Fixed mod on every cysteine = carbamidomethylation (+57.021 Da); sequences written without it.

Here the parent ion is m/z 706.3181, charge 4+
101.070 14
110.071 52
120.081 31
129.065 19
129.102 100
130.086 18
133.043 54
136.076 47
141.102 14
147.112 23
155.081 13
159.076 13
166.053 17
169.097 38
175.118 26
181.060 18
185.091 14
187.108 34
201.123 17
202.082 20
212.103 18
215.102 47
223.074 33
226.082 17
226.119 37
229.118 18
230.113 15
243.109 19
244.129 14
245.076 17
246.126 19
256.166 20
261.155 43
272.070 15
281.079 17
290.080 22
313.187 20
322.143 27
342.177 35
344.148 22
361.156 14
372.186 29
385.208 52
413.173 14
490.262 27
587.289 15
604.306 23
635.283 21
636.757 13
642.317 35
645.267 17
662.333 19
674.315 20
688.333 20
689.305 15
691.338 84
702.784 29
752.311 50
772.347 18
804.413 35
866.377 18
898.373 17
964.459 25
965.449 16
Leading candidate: VDECEVHKGGYNDLNQCLSNTQNK 0.90
PTMs: only the fixed ones | Chemical formula: C114H180N36O44S2 | Intensity explained: 47% | Neutral mass: 2821.243 Da
Ion assignments:
mz,ion
101.070,immonium Q
110.071,immonium H
129.102,y1-H2O
130.086,y1-NH3
133.043,immonium C(cam)
136.076,immonium Y
147.112,y1
187.108,a2
215.102,b2
244.129,y2-NH3
261.155,y2
344.148,b3
361.156,internal CLS
372.186,y3-NH3
490.262,y4
587.289,y5-NH3
604.306,y5
674.315,y6-NH3
691.338,y6
752.311,b13(2+)
804.413,y7
964.459,y8

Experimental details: Conditions of this sample: run type: standard. The fragmentation method was HCD. Source: synthetic peptides.